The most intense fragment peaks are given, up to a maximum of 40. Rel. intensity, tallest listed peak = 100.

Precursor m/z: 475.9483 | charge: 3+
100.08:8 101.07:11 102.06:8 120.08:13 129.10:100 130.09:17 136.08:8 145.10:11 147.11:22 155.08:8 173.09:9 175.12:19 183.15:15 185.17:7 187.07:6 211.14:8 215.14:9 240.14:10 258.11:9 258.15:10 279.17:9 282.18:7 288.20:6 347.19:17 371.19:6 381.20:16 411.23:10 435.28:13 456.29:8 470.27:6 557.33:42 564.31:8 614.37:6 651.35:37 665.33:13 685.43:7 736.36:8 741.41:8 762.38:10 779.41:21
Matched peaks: 129.10 = y1-H2O, 557.33 = y5, 147.11 = y1, 130.09 = y1-NH3, 347.19 = y3, 435.28 = y8++, 411.23 = b4-NH3, 258.15 = b2, 240.14 = b2-H2O, 279.17 = y5++, 258.11 = int(GEA), 741.41 = b7, 102.06 = immonium E, 282.18 = int(PIA), 685.43 = y6, 470.27 = precursor-NH3+++, 371.19 = int(LGEA)
Peptide call: KELGEALKPIAEK (confident)
Mods: none
Formula: C64H112N16O20
Precursor error: -0.6 ppm
Matched intensity: 53%
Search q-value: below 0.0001
Order taken from the database: K1-E2, L3-E5, A6-L7, P9-I10, A11-E12

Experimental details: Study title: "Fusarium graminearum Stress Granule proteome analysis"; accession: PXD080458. This sample is of Fusarium graminearum origin. Sample details: extract: stress granule-enriched fraction. Protein cleavage by trypsin. Tandem mass spectra were obtained on Q Exactive.